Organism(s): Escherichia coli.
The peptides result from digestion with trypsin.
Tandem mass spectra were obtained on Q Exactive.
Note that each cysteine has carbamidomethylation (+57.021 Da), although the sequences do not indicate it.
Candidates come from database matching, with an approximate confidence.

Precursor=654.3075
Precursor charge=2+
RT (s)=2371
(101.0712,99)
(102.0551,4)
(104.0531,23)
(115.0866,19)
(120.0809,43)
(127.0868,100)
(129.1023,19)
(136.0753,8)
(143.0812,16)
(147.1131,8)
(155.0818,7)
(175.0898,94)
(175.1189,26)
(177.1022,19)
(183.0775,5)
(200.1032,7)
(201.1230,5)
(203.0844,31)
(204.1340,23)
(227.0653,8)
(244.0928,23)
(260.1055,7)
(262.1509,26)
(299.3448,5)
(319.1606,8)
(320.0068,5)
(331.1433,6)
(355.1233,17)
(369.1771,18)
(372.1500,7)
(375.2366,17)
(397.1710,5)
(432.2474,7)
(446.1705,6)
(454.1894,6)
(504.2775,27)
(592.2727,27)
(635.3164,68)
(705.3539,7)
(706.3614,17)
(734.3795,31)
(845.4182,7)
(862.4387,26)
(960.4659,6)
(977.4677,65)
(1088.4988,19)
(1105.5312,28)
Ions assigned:
mz,ion
175.1189,y1
262.1509,y2
375.2366,y3
504.2775,y4
635.3164,y5
734.3795,y6
862.4387,y7
977.4677,y8
1105.5312,y9
203.0844,b2
331.1433,b3
446.1705,b4
845.4182,y7-NH3
1088.4988,y9-NH3
175.0898,a2
201.1230,internal LS
244.0928,internal QD
260.1055,internal MQ
372.1500,internal QDQ
101.0712,imm(Q)
102.0551,imm(E)
104.0531,imm(M)
Leading candidate: AMQDQVMELSR (prob. 99%)
Calculated mass: 1306.6010 Da
Error: -0.4 ppm
Bonds covered: 9 of 10
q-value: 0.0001
Organism: Escherichia coli
Order not fixed by the main ion series: A1-M2